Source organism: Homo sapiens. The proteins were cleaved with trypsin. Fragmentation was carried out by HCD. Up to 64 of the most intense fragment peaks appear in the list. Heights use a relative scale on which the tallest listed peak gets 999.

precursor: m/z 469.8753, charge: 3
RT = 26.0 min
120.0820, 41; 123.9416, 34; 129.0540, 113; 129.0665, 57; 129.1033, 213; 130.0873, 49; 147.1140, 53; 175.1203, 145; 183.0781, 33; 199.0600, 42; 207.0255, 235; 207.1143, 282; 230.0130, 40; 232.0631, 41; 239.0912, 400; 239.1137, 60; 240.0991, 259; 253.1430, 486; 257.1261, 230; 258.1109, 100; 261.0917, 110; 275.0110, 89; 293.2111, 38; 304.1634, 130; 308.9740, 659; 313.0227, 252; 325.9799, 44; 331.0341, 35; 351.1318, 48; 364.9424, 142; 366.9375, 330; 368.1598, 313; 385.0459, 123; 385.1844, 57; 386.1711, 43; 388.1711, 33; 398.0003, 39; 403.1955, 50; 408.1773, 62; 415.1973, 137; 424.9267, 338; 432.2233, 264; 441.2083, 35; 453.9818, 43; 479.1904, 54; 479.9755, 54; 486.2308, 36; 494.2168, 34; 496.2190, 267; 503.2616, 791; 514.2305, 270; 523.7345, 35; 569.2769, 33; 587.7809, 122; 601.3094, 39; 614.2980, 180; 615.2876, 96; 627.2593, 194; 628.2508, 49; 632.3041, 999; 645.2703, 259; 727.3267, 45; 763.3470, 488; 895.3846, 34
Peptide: EQQQMMEAQER [0.99]
Mods: none | Elemental formula: C54H90N18O22S2 | Monoisotopic mass: 1406.5918 Da | Share of listed intensity explained: 51% | Cleavages seen: 9 of 10 | Residues whose order the peaks leave open: E1-Q2
Peak labels:
120.0820, 41 [unknown]; 123.9416, 34 [unknown]; 129.0540, 113 [unknown]; 129.0665, 57 [unknown]; 129.1033, 213 [unknown]; 130.0873, 49 [unknown]; 147.1140, 53 [unknown]; 175.1203, 145 [y1]; 183.0781, 33 [unknown]; 199.0600, 42 [unknown]; 207.0255, 235 [unknown]; 207.1143, 282 [unknown]; 230.0130, 40 [unknown]; 232.0631, 41 [unknown]; 239.0912, 400 [unknown]; 239.1137, 60 [unknown]; 240.0991, 259 [b2-18]; 253.1430, 486 [unknown]; 257.1261, 230 [internal-QQ]; 258.1109, 100 [b2]; 261.0917, 110 [internal-ME]; 275.0110, 89 [unknown]; 293.2111, 38 [unknown]; 304.1634, 130 [y2]; 308.9740, 659 [unknown]; 313.0227, 252 [unknown]; 325.9799, 44 [unknown]; 331.0341, 35 [unknown]; 351.1318, 48 [unknown]; 364.9424, 142 [unknown]; 366.9375, 330 [unknown]; 368.1598, 313 [b3-18]; 385.0459, 123 [unknown]; 385.1844, 57 [internal-QQQ]; 386.1711, 43 [b3]; 388.1711, 33 [internal-QQM]; 398.0003, 39 [unknown]; 403.1955, 50 [unknown]; 408.1773, 62 [unknown]; 415.1973, 137 [y3-17]; 424.9267, 338 [unknown]; 432.2233, 264 [y3]; 441.2083, 35 [unknown]; 453.9818, 43 [unknown]; 479.1904, 54 [unknown]; 479.9755, 54 [unknown]; 486.2308, 36 [y4-17]; 494.2168, 34 [unknown]; 496.2190, 267 [b4-18]; 503.2616, 791 [y4]; 514.2305, 270 [b4]; 523.7345, 35 [unknown]; 569.2769, 33 [unknown]; 587.7809, 122 [unknown]; 601.3094, 39 [unknown]; 614.2980, 180 [y5-18]; 615.2876, 96 [unknown]; 627.2593, 194 [b5-18]; 628.2508, 49 [b5-17]; 632.3041, 999 [y5]; 645.2703, 259 [b5]; 727.3267, 45 [unknown]; 763.3470, 488 [y6]; 895.3846, 34 [unknown]